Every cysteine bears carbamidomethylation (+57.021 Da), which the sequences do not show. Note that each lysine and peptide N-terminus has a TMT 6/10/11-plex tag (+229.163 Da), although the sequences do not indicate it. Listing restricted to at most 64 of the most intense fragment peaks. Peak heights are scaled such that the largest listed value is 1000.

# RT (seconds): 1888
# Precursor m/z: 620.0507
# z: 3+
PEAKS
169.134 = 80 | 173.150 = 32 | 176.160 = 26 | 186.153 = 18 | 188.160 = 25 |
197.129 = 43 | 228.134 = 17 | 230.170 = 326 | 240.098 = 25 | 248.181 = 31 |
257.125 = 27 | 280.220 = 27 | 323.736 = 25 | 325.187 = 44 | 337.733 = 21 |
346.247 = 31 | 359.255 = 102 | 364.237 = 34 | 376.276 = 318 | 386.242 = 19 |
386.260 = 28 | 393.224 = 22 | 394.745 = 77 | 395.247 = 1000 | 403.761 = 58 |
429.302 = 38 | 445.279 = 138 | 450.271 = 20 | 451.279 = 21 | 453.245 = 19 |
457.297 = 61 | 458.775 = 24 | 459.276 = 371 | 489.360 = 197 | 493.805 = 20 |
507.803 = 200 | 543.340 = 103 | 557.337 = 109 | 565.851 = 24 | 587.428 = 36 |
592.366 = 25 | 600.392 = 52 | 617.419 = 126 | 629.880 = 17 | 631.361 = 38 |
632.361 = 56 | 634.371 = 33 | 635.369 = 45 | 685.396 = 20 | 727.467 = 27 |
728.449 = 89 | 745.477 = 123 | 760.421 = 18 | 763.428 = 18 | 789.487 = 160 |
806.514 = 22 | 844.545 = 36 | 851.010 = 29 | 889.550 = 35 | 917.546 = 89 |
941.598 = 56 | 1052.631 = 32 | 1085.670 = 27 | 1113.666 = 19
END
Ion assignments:
- PV-CO internal, 169.134
- PV internal, 197.129
- VQ internal, 228.134
- intact tag, 230.170
- QQ internal, 257.125
- QPV internal, 325.187
- b2++, 337.733
- y1, 376.276
- b3-H2O++, 386.242
- b3++, 395.247
- b4-H2O++, 450.271
- QPVQ internal, 453.245
- b4++, 459.276
- y2, 489.360
- b5++, 507.803
- b6++, 557.337
- b1, 587.428
- y3-NH3, 600.392
- y3, 617.419
- b8++, 685.396
- y4-H2O, 727.467
- y4-NH3, 728.449
- y4, 745.477
- b3, 789.487
- y5, 844.545
- a4, 889.550
- b4, 917.546
- y6, 941.598
- y7-NH3, 1052.631
- a6, 1085.670
- b6, 1113.666
Assignment: KSDQPVQQLK [99%]
Modifications: only the fixed ones
Chemical formula: C74[13C]12H147N18[15N]3O23
Monoisotopic mass: 1857.1292 Da
Share of listed intensity explained: 74%
Source protein: Pyrroline carboxylate reductase (Q27722)
Residues: 157-166
Precursor neutral mass: 1857.130 Da
Residues the ladder does not order: none

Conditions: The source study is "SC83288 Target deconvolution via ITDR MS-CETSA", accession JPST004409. Organism of origin: Plasmodium falciparum. Experimental condition: run type: fraction series; material: live cells; treatment: SC83288 dose series and vehicle (DMSO); thermal challenge temperature: 37 °C; TMT channels: 10-point SC83288 concentration range and DMSO; fraction: 8. The proteins underwent trypsin digestion. Measured on Q Exactive (HCD).